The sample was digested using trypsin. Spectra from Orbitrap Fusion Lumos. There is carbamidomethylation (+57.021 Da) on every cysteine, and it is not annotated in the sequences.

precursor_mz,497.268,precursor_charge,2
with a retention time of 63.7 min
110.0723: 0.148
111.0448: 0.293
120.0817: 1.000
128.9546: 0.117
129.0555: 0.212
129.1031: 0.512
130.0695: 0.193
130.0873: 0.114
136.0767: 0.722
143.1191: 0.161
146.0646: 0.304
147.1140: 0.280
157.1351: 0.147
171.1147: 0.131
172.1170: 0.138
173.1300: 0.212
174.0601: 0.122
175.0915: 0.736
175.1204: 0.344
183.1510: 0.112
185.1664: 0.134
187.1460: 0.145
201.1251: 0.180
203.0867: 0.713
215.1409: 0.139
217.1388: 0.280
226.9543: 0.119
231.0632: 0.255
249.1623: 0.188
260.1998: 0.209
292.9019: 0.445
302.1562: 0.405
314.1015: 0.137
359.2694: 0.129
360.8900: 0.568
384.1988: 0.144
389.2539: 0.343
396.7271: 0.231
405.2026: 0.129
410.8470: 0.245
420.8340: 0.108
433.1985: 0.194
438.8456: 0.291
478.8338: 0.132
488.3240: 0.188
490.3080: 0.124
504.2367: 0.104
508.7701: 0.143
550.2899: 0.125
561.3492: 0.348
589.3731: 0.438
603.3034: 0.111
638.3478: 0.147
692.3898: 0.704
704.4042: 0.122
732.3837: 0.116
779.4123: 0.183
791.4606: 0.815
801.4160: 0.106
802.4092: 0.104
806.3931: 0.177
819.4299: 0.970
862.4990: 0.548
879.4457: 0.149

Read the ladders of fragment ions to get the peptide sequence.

The precursor has m/z 497.268 and charge 2+, which gives a neutral mass of 992.521 Da.

Reading from the C-terminal end, the y series starts at water plus a proton (19.018):
y1 147.1140: +128.0962 = K
y2 260.1998: +113.0858 = L/I
y3 359.2694: +99.0696 = V
y4 490.3080: +131.0386 = M
y5 561.3492: +71.0412 = A
y6 692.3898: +131.0406 = M
y7 791.4606: +99.0708 = V
y8 862.4990: +71.0384 = A
From: last y ion; to: whole peptide (MH+); difference: 131.03 = M

Series: b; read from: N-terminus; start: a proton (1.007):
b2 203.0867: +202.0794 = perhaps A + M, or T + T (order unknown)
b3 302.1562: +99.0695 = V
b4 433.1985: +131.0423 = M
b5 504.2367: +71.0382 = A

The peptide MAVMAMVIK is the match, with a theoretical mass of 992.522 Da. The ladders do not distinguish L from I.

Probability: 99%
Labelled peaks:
* 129.10 = y1-H2O
* 130.09 = y1-NH3
* 147.11 = y1
* 175.09 = a2
* 203.09 = b2
* 260.20 = y2
* 302.16 = b3
* 359.27 = y3
* 405.20 = a4
* 433.20 = b4
* 490.31 = y4
* 504.24 = b5
* 561.35 = y5
* 692.39 = y6
* 791.46 = y7
* 862.50 = y8